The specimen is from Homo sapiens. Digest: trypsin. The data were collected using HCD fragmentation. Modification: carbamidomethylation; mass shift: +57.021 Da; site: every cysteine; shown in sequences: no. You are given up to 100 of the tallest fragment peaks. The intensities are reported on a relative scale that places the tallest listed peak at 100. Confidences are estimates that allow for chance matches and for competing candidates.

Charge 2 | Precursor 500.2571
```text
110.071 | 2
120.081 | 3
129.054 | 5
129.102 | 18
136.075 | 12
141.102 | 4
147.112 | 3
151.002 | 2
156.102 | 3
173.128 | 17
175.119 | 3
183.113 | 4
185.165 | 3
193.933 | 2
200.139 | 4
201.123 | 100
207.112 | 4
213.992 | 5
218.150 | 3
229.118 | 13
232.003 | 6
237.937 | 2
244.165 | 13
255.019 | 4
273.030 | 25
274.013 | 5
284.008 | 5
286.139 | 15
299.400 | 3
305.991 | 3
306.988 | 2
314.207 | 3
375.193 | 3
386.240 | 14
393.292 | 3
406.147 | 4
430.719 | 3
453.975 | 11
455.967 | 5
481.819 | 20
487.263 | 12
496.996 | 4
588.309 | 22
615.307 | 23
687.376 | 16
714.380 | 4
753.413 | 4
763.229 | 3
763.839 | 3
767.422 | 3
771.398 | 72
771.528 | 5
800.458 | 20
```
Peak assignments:
147.112  y1
218.150  y2
386.240  y4
615.307  y6
714.380  y7
771.398  y8
229.118  b2
286.139  b3
129.102  y1-H2O
200.139  y2-H2O
201.123  a2
Leading candidate: N(deam)IGVDNPAAK
Certainty: high, 99%
Calculated mass: 998.5033 Da; Error: -3.6 ppm; Source protein: T-complex protein 1 subunit beta (CCT2, P78371); Protein positions: 73-82; Species: Homo sapiens